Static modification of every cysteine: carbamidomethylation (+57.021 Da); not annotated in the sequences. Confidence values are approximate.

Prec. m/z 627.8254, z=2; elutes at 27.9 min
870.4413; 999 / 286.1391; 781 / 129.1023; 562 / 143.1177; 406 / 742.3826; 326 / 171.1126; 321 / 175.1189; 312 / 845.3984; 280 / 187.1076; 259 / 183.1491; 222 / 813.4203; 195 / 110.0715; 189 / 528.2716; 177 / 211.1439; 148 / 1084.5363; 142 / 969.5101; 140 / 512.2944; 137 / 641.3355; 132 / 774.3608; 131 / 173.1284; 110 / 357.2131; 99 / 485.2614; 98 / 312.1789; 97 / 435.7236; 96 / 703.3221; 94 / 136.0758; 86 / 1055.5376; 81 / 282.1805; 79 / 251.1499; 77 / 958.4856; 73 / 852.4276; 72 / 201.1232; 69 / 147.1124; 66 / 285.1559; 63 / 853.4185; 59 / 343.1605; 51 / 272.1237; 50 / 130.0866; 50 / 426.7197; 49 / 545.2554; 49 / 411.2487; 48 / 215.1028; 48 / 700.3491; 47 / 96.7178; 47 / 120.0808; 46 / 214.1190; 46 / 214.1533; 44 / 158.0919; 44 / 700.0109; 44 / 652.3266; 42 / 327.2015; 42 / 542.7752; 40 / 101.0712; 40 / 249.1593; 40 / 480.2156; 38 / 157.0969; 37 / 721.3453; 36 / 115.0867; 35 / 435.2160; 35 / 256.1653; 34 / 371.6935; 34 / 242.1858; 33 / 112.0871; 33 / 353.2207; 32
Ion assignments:
110.0715 → Imm-H
112.0871 → Imm-R-17
129.1023 → internal-VG-28
143.1177 → a2
157.0969 → internal-VG
158.0919 → y1-17
171.1126 → b2
175.1189 → y1
187.1076 → internal-DV-28
215.1028 → internal-DV
272.1237 → internal-DVG
286.1391 → b3
312.1789 → y2
343.1605 → internal-DVGA
371.6935 → y6^2
411.2487 → y3
426.7197 → y8-18^2
435.7236 → y8^2
485.2614 → y9^2
512.2944 → y4
542.7752 → y10^2
641.3355 → y5
742.3826 → y6
813.4203 → y7
852.4276 → y8-18
853.4185 → y8-17
870.4413 → y8
969.5101 → y9
1084.5363 → y10
Putative peptide: GLDVGATETVHR
Confidence in the match: 99%
Formula: C52H87N17O19 | Mass error: -0.1 ppm | Explained intensity: 69% | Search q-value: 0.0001
Probable second peptide in the scan: VTPLAAGTGPEDK (2+), giving y1 147.1124, b2 201.1232, y5 545.2554, y7 703.3221, y8 774.3608, y9 845.3984, y10 958.4856, y11 1055.5376

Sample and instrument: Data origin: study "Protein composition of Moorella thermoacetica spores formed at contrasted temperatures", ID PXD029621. Organism(s): Moorella thermoacetica ATCC 39073. The sample: strain: ATCC 39073; material: spores; treatment: sporulation at 55 °C; medium: meat liver agar; extract: total spore protein extract. Digestion: trypsin. Spectra were recorded on Exactive Plus using HCD fragmentation.